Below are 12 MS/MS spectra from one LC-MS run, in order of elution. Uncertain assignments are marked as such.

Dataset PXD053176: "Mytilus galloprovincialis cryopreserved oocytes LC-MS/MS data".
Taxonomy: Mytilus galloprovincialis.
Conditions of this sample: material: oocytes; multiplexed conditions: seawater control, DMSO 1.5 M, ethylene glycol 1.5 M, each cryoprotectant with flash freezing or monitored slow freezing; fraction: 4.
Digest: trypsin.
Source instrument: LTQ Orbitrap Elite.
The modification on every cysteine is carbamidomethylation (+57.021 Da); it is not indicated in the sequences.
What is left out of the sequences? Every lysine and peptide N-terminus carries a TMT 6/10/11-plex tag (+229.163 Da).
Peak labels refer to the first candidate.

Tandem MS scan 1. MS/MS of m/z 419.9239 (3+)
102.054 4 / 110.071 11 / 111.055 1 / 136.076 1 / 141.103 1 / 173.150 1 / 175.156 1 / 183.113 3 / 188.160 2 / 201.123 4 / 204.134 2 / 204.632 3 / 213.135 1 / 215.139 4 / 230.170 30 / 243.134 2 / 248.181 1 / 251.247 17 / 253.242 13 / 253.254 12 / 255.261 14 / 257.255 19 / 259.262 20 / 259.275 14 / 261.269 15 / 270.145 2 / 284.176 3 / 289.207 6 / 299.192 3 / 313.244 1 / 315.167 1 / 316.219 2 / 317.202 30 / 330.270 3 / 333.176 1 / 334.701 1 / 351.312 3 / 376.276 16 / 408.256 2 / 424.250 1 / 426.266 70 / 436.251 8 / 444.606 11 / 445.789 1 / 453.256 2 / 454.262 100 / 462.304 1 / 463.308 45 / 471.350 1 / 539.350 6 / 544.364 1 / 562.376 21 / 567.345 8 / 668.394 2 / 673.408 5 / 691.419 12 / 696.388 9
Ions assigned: 376.276 = y1, 691.419 = y4, 317.202 = b1, 454.262 = b2, 567.345 = b3, 284.176 = b3++, 668.394 = b4, 334.701 = b4++, 673.408 = y4-H2O, 436.251 = b2-H2O, 289.207 = a1, 426.266 = a2, 539.350 = a3, 183.113 = int TV-H2O, 201.123 = int TV, 215.139 = int IT, 110.071 = H immonium, 230.170 = intact tag
Suggested sequence: SHITVDK 50%
Measured neutral mass: 1256.750 Da

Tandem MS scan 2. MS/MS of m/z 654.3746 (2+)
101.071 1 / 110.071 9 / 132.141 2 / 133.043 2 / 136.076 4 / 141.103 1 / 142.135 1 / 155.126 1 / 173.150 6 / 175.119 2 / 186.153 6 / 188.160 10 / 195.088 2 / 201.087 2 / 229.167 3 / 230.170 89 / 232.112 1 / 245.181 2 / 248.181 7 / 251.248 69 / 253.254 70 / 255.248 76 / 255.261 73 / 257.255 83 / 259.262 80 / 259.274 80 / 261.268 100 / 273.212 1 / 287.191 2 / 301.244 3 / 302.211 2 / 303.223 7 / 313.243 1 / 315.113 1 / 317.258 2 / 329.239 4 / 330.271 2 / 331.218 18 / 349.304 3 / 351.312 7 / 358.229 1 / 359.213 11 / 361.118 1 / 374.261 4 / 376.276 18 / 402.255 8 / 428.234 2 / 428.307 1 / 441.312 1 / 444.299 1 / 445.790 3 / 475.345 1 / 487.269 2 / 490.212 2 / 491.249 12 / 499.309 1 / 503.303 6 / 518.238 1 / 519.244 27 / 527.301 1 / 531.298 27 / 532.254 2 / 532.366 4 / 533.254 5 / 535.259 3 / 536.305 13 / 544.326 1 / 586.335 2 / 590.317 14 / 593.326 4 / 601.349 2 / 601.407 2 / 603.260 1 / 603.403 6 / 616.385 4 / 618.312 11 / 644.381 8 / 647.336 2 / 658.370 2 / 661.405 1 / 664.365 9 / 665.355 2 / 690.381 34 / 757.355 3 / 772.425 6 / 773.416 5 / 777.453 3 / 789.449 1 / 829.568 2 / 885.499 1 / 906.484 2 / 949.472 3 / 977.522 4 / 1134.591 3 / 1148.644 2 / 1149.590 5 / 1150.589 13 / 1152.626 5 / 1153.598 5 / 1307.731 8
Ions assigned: 376.276 = y1, 536.305 = y2, 664.365 = y3, 777.453 = y4, 906.484 = y5, 977.522 = y6, 331.218 = b1, 402.255 = b2, 531.298 = b3, 644.381 = b4, 647.336 = y3-NH3, 303.223 = a1, 374.261 = a2, 503.303 = a3, 616.385 = a4, 1307.731 = prec, 101.071 = Q immonium, 133.043 = C(cam) immonium, 230.170 = intact tag
Suggested sequence: TAEIQCK 90%
PTMs: only the fixed ones; Chemical formula: C50[13C]8H100N12[15N]2O17S; Theoretical neutral mass: 1306.7321 Da; Error: +2.0 ppm; Measured neutral mass: 1306.735 Da

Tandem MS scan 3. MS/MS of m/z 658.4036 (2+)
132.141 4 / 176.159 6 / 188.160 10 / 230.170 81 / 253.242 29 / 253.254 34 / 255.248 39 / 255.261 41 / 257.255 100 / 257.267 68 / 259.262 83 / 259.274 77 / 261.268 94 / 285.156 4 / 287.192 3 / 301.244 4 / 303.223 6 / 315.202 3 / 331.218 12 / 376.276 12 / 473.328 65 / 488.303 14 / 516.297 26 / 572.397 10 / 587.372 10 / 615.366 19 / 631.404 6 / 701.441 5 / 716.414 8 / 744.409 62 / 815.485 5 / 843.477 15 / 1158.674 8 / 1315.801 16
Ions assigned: 376.276 = y1, 473.328 = y2, 572.397 = y3, 701.441 = y4, 331.218 = b1, 516.297 = b3, 615.366 = b4, 744.409 = b5, 843.477 = b6, 303.223 = a1, 488.303 = a3, 587.372 = a4, 716.414 = a5, 815.485 = a6, 1315.801 = prec, 285.156 = int NAV, 230.170 = intact tag
Suggested sequence: TNAVEVPK 95%
PTMs: only the fixed ones; Chemical formula: C53[13C]8H104N12[15N]2O17; Theoretical neutral mass: 1314.7913 Da; Error: +1.0 ppm; Measured neutral mass: 1314.793 Da

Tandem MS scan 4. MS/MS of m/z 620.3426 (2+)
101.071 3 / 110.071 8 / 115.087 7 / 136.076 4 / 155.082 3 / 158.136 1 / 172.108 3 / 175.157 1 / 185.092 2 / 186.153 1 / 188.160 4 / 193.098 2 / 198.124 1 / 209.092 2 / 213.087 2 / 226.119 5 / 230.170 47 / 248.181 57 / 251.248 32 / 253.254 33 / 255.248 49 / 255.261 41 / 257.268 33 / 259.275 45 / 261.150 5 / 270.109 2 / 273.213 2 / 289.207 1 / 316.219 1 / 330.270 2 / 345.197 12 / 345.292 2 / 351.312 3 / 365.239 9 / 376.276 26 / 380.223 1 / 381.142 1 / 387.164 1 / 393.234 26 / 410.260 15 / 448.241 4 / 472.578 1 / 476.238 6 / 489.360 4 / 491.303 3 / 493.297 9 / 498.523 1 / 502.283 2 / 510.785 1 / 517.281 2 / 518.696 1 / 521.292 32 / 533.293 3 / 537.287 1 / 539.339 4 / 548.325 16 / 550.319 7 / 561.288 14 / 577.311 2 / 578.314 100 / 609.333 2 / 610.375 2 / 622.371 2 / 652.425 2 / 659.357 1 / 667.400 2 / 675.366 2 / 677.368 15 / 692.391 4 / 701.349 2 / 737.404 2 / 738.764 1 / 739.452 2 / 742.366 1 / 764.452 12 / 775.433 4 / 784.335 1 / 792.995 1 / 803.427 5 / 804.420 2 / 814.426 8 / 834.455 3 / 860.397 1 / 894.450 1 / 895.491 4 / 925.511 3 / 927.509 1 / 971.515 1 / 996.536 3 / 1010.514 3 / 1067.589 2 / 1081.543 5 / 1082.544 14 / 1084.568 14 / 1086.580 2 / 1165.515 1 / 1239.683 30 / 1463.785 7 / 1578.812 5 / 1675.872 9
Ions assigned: 376.276 = y1, 539.339 = y2, 610.375 = y3, 667.400 = y4, 764.452 = y5, 895.491 = y6, 345.197 = b1, 476.238 = b2, 701.349 = b5, 1239.683 = prec, 136.076 = Y immonium, 230.170 = intact tag
Suggested sequence: DMPGAYK 90%
PTMs: only the fixed ones; Chemical formula: C50[13C]8H92N10[15N]2O15S; Theoretical neutral mass: 1238.6735 Da; Error: -2.3 ppm; Measured neutral mass: 1238.671 Da

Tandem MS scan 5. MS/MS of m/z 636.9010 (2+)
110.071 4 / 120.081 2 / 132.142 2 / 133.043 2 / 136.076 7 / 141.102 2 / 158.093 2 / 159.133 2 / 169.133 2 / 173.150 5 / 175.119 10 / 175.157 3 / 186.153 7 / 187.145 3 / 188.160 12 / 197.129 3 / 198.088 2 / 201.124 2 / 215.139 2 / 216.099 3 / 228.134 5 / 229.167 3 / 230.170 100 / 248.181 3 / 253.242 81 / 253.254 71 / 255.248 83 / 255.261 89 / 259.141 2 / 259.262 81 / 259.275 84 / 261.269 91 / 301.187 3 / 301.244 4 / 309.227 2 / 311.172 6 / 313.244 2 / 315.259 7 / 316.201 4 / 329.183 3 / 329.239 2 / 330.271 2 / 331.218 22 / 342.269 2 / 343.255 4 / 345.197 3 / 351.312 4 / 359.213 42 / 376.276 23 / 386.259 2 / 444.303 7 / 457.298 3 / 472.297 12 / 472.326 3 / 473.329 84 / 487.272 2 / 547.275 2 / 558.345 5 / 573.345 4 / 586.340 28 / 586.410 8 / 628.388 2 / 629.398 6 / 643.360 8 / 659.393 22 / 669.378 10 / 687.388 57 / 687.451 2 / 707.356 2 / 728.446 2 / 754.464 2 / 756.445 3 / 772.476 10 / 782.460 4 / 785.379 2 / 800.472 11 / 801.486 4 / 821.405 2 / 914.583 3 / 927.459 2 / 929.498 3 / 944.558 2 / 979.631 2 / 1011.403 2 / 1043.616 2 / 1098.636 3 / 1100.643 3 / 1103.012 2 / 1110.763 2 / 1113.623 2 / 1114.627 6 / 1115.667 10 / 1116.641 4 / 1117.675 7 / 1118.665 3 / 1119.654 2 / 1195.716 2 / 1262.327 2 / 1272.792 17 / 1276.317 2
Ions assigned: 376.276 = y1, 473.329 = y2, 586.410 = y3, 914.583 = y6, 359.213 = b1, 472.297 = b2, 586.340 = b3, 687.388 = b4, 800.472 = b5, 669.378 = b4-H2O, 782.460 = b5-H2O, 331.218 = a1, 444.303 = a2, 558.345 = a3, 659.393 = a4, 772.476 = a5, 628.388 = prec-NH3++, 1272.792 = prec, 311.172 = int LNT-H2O, 329.183 = int LNT, 230.170 = intact tag
Suggested sequence: ELNTLPK 75%
Measured neutral mass: 1271.787 Da

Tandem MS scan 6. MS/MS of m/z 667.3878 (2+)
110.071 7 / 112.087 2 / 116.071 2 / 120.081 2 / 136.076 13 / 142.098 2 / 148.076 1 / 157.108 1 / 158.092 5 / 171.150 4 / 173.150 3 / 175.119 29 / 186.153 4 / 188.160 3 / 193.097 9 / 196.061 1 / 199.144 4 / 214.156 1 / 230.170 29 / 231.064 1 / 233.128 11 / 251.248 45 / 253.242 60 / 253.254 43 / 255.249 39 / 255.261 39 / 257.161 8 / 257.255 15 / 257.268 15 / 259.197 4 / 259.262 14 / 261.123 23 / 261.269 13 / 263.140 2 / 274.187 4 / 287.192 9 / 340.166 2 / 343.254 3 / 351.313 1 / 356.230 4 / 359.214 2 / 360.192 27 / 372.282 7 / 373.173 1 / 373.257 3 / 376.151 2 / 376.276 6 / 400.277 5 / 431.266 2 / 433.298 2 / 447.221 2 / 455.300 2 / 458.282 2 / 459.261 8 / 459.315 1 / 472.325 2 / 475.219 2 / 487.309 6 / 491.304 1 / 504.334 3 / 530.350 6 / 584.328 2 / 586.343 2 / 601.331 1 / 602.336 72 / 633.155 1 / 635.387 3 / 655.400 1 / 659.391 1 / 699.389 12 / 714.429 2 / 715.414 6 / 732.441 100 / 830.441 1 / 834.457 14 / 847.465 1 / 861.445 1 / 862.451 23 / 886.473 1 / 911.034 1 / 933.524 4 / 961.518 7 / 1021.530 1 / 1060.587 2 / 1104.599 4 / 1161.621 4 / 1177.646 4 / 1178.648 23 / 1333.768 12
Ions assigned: -
Suggested sequence: none found
Measured neutral mass: 1332.761 Da

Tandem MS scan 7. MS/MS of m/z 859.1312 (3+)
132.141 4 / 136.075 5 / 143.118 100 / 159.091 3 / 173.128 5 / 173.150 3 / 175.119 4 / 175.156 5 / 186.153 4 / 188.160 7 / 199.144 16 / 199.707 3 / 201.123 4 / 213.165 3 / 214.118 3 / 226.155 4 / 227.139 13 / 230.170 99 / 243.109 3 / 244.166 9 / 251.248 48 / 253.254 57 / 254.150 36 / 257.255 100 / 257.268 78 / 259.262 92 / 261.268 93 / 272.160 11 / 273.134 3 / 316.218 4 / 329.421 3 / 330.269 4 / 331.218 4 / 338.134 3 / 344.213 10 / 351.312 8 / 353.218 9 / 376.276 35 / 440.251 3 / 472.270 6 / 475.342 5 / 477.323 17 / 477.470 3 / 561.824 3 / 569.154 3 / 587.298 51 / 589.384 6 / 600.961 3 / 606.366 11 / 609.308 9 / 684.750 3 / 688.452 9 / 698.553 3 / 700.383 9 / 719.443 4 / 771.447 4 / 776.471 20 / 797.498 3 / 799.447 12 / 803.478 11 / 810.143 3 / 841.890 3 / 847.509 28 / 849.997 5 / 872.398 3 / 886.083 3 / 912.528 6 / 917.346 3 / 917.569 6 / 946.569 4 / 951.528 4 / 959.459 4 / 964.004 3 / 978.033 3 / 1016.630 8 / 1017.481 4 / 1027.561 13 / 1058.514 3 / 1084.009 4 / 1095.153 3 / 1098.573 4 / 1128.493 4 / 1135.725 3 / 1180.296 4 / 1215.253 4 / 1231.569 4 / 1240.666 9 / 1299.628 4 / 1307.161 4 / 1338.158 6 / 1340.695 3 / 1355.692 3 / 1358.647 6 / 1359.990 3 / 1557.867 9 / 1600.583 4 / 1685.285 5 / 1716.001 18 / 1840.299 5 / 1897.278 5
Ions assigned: -
Suggested sequence: unknown
Measured neutral mass: 2574.372 Da

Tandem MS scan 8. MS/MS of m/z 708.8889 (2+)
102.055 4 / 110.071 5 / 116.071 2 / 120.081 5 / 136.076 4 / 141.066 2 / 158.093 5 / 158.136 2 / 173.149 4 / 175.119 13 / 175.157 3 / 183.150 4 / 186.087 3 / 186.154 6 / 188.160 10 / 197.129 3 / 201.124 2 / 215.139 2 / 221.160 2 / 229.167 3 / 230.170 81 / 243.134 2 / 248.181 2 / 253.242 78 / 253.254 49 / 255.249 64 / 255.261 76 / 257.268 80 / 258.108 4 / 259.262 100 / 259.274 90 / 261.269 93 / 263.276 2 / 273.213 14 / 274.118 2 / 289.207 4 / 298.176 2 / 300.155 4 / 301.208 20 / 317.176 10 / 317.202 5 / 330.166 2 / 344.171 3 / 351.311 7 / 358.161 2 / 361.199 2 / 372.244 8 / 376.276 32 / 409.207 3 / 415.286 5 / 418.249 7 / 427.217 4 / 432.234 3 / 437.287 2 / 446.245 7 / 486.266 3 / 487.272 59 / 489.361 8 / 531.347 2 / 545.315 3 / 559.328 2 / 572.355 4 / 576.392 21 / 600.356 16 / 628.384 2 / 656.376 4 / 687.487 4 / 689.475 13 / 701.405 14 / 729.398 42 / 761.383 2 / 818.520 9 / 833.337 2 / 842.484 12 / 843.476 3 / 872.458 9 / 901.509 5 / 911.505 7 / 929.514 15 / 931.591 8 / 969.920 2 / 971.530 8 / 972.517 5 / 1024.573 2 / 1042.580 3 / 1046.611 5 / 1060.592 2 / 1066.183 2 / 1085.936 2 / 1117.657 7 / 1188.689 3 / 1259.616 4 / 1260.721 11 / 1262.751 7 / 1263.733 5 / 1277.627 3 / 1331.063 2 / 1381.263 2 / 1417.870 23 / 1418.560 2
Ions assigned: 175.119 = y1, 361.199 = y2, 432.234 = y3, 545.315 = y4, 761.383 = y6, 971.530 = y8, 486.266 = y8++, 317.202 = b1, 446.245 = b2, 656.376 = b4, 872.458 = b6, 158.093 = y1-NH3, 344.171 = y2-NH3, 289.207 = a1, 418.249 = a2, 628.384 = a4, 102.055 = E immonium, 230.170 = intact tag
Suggested sequence: SEPLSEIAWR 85%
PTMs: only the fixed ones; Chemical formula: C61[13C]4H102N15[15N]O19; Theoretical neutral mass: 1415.7612 Da; Error: +1.5 ppm; Measured neutral mass: 1415.763 Da

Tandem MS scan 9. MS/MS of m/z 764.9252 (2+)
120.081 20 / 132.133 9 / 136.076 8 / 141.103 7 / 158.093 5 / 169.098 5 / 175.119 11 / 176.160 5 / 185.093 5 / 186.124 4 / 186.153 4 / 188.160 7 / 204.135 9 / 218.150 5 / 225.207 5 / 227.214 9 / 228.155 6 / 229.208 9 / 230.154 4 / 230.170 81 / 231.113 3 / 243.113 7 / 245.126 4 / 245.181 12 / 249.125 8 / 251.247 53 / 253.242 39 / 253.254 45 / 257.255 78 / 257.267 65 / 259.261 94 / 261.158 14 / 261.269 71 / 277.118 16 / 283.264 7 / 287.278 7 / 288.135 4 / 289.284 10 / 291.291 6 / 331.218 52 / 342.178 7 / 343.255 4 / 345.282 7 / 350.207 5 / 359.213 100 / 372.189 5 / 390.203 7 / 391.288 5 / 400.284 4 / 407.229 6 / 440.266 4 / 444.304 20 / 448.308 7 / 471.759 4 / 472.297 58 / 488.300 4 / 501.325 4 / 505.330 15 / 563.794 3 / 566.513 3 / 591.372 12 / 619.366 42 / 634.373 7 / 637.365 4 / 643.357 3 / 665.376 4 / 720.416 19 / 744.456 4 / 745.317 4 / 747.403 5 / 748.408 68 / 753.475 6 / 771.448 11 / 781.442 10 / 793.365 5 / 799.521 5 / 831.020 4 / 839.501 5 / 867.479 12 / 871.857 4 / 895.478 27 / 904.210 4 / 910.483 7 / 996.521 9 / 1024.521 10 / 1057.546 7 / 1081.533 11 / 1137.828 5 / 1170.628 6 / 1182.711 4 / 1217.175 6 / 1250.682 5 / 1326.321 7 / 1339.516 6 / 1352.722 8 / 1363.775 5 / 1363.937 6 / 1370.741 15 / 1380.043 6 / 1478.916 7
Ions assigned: -
Suggested sequence: unknown
Measured neutral mass: 1527.836 Da

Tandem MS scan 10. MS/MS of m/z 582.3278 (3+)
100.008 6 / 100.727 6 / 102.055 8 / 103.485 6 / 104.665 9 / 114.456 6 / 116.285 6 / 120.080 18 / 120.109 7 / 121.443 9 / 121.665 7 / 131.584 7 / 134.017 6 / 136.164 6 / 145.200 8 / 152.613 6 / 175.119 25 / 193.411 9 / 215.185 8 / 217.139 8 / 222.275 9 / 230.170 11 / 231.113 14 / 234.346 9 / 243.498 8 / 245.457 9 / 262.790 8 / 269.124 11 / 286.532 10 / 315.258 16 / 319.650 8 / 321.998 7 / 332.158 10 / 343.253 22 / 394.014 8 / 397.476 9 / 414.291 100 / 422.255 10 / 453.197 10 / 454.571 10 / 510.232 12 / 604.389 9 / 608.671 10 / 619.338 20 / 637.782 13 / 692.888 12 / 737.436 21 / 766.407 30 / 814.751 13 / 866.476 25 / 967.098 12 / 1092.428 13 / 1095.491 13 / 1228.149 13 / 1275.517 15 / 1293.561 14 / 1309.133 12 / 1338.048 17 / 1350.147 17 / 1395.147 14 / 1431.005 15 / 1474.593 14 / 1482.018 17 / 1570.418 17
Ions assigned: 175.119 = y1, 619.338 = y5, 766.407 = y6, 343.253 = b1, 414.291 = b2, 737.436 = b5, 866.476 = b6, 315.258 = a1, 453.197 = int PPEE, 102.055 = E immonium, 120.080 = F immonium, 230.170 = intact tag
Suggested sequence: LAPPEEIFTTIER 90%
PTMs: only the fixed ones; Chemical formula: C77[13C]4H130N17[15N]O24; Theoretical neutral mass: 1743.9610 Da; Error: +0.3 ppm; Measured neutral mass: 1743.962 Da

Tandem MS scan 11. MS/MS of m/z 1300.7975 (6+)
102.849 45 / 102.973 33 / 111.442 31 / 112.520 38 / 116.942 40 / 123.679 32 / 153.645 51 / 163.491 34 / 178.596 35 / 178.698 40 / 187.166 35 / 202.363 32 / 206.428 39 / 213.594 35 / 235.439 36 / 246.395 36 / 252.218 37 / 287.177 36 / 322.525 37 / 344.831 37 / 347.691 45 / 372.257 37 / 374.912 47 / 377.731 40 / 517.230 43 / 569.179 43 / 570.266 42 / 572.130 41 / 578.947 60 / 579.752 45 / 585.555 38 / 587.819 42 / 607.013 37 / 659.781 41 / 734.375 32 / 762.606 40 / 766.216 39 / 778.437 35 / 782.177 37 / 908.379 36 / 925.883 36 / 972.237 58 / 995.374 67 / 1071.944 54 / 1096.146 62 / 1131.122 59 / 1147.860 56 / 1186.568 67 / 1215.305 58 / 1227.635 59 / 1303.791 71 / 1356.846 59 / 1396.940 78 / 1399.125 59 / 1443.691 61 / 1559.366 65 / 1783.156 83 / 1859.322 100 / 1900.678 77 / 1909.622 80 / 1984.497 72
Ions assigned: -
Suggested sequence: unassigned
Measured neutral mass: 7798.741 Da

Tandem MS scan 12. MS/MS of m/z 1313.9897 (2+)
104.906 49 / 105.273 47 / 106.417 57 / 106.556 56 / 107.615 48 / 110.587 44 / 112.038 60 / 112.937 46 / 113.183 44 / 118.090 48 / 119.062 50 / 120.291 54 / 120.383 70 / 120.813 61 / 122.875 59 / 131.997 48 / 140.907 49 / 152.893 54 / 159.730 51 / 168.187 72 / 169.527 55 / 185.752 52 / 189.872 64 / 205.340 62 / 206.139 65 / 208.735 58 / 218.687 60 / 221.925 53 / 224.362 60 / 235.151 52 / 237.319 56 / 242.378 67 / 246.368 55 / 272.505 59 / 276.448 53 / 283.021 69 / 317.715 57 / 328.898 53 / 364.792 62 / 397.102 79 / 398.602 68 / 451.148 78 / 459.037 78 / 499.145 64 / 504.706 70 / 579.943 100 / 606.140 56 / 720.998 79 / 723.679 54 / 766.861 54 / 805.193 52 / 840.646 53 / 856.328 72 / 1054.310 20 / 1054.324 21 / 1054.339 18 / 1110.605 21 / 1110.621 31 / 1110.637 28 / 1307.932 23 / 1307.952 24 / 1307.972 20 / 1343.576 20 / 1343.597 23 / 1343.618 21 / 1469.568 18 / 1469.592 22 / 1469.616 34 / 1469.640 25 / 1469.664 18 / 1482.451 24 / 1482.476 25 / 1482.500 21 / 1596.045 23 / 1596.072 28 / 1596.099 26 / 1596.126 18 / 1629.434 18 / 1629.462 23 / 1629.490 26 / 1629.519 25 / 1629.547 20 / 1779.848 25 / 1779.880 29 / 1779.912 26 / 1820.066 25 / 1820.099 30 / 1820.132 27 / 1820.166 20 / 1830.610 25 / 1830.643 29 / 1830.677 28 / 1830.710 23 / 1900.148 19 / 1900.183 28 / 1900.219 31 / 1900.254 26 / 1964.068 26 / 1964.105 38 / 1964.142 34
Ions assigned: -
Suggested sequence: none found
Measured neutral mass: 2625.965 Da